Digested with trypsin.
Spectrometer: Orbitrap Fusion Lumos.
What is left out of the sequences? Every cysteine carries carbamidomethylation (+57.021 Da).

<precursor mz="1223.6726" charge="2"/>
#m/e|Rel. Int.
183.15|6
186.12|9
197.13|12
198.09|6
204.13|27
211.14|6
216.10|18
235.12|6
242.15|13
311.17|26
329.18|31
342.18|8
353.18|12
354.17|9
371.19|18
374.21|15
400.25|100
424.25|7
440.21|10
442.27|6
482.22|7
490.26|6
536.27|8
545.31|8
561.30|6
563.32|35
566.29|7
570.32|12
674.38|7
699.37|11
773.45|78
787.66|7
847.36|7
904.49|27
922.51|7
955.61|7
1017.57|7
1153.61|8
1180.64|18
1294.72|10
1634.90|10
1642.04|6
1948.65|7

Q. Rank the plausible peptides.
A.
  LSQIQELGANVIYLMPIYPVGK (98%)

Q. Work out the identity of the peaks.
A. 183.15 is internal PI-CO | 186.12 is y2-H2O | 197.13 is internal PV | 198.09 is internal SQ-H2O | 204.13 is y2 | 211.14 is internal PI | 216.10 is internal SQ | 242.15 is internal QI | 311.17 is b3-H2O | 329.18 is b3 | 342.18 is internal GANV | 353.18 is internal IQE-H2O | 371.19 is internal IQE | 374.21 is internal PIY | 400.25 is y4 | 424.25 is b4-H2O | 442.27 is b4 | 490.26 is internal NVIY | 563.32 is y5 | 570.32 is b5 | 699.37 is b6 | 773.45 is y7 | 904.49 is y8 | 1017.57 is y9 | 1153.61 is b11 | 1180.64 is y10 | 1634.90 is y15

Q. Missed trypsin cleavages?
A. The peptide contains none.